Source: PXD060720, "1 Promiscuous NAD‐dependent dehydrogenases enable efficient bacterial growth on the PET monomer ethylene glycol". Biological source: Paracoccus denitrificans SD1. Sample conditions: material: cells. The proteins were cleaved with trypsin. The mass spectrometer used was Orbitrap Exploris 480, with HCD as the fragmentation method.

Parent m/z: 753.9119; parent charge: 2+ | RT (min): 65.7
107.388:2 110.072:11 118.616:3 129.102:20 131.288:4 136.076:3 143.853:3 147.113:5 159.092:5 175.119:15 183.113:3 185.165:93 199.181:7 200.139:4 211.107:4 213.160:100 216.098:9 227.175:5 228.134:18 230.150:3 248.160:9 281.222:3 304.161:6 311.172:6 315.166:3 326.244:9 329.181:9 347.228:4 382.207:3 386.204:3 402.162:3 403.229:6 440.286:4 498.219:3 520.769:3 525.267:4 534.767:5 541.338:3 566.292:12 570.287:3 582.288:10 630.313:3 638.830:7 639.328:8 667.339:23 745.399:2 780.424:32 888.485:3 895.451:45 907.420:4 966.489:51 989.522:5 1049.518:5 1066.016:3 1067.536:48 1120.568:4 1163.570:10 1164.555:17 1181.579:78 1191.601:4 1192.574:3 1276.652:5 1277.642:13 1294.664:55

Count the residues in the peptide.
It contains 13 residues.

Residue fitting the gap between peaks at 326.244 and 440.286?
The residue mass of asparagine (N) is 114.043, which matches the gap of 114.042.

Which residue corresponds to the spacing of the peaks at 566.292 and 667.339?
A gap of 101.047 fits threonine (T), residue mass 101.048.

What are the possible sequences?
VIINTADLTYVER [near certain, 99%]

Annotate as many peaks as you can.
213.16 is b2; 185.17 is a2; 1181.58 is y10; 1294.66 is y11; 966.49 is y8; 1067.54 is y9; 895.45 is y7; 780.42 is y6; 667.34 is y5; 228.13 is int IN; 1164.56 is y10-NH3; 175.12 is y1; 1277.64 is y11-NH3; 566.29 is y4; 1163.57 is y10-H2O; 582.29 is y10-H2O++; 216.10 is int NT; 329.18 is int INT; 326.24 is b3; 639.33 is y11-NH3++; 638.83 is y11-H2O++; 199.18 is int II-CO; 403.23 is y3; 311.17 is int INT-H2O; 304.16 is y2; 227.18 is int II; 1276.65 is y11-H2O; 1049.52 is y9-H2O; 525.27 is y9-H2O++; 200.14 is int IN-CO; 440.29 is b4; 402.16 is int NTAD; 382.21 is y6-NH3++; 136.08 is immonium Y; 541.34 is b5; 386.20 is y3-NH3; 745.40 is precursor-NH3++

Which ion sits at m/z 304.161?
Ion y2 is the peak at m/z 304.161: the last 2 residues (ER), charge 1+.

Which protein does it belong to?
Elongation factor P (efp, A1B2K8), residues 192 to 204.